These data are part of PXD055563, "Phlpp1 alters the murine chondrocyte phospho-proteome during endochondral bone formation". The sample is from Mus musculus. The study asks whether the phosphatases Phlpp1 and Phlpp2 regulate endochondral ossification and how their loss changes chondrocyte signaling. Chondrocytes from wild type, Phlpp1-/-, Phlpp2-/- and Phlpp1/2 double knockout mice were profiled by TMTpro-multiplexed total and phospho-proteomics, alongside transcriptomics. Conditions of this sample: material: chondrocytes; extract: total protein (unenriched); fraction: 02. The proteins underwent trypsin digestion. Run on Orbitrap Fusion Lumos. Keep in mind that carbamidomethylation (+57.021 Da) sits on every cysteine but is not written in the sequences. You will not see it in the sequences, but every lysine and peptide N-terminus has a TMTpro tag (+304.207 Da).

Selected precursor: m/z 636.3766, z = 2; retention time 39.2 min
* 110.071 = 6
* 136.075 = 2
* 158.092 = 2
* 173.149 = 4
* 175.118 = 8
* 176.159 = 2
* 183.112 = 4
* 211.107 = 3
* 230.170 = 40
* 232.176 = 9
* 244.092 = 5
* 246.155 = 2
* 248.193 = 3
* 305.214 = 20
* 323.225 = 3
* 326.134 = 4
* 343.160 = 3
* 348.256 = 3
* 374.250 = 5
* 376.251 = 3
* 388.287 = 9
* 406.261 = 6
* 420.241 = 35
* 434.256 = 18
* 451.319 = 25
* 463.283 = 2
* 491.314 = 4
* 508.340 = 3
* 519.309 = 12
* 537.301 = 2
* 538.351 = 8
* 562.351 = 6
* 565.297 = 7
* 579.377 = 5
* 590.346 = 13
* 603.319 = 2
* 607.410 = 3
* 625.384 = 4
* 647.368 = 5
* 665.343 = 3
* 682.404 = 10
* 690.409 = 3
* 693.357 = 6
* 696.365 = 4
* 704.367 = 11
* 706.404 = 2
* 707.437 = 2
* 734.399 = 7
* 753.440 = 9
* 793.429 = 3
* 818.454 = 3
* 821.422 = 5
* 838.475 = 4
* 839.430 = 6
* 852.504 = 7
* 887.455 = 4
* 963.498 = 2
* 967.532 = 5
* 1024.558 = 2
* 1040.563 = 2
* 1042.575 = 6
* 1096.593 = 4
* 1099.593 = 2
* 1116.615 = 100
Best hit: DVAGSSK (99%)
Modified residues: only the fixed ones; Formula: C42[13C]14H96N10[15N]4O18; Monoisotopic mass: 1270.7378 Da; Explained intensity: 33%; Bonds covered: 6 of 6; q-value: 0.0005; Protein match: G patch domain-containing protein 8 (Gpatch8, A2A6A1); Taxon: Mus musculus; Order taken from the database: none
Ions assigned: 305.214 is intact tag, 420.241 is b1, 451.319 is y1, 491.314 is a2, 519.309 is b2, 538.351 is y2, 562.351 is a3, 590.346 is b3, 625.384 is y3, 647.368 is b4, 682.404 is y4, 706.404 is a5, 734.399 is b5, 753.440 is y5, 852.504 is y6